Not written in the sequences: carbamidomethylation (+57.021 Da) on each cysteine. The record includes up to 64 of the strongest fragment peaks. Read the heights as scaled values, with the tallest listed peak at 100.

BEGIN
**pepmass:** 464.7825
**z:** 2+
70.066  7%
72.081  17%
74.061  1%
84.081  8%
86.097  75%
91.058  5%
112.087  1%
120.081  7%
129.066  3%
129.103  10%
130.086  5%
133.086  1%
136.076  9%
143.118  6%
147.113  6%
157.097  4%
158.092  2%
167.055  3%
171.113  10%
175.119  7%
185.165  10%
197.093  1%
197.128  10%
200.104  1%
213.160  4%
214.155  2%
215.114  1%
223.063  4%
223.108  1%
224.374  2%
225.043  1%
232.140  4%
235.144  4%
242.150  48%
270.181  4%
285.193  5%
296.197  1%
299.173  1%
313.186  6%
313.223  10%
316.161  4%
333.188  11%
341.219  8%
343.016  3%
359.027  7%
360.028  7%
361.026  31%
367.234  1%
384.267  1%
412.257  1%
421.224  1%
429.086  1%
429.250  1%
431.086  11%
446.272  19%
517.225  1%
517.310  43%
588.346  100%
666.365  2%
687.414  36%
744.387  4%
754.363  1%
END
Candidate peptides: {"AGLVAALTGR": 0.99}
Modified residues: none
Chemical formula: C40H73N13O12
Monoisotopic mass: 927.5502 Da
Share of listed intensity explained: 71%
Backbone bonds with an ion: 8 of 9
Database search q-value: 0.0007
Protein's organism: Verticillium dahliae
Order not shown by the fragments: A1-G2
Ion assignments: [(72.081, "imm. V"), (74.061, "imm. T"), (86.097, "imm. L/I"), (112.087, "imm. R-NH3"), (129.066, "b2"), (143.118, "internal-GL-CO"), (158.092, "y1-NH3"), (171.113, "internal-GL"), (175.119, "y1"), (185.165, "internal-LV-CO"), (213.160, "internal-LV"), (214.155, "a3"), (215.114, "y2-NH3"), (232.140, "y2"), (242.150, "b3"), (270.181, "internal-GLV"), (313.223, "a4"), (316.161, "y3-NH3"), (333.188, "y3"), (341.219, "b4"), (412.257, "b5"), (429.250, "y4-NH3"), (446.272, "y4"), (517.310, "y5"), (588.346, "y6"), (687.414, "y7")]

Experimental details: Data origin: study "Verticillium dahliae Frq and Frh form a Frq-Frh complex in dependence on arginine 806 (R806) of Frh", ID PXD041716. The biological source of the sample is Verticillium dahliae JR2. Conditions of this sample: strain: JR2; material: mycelium; medium: simulated xylem medium; time: 2 days; extract: GFP pull-down eluate. The peptides result from digestion with trypsin. Note that the instrument was Q Exactive HF. Where isotope peaks gave a fragment's charge, it was converted to its singly charged m/z.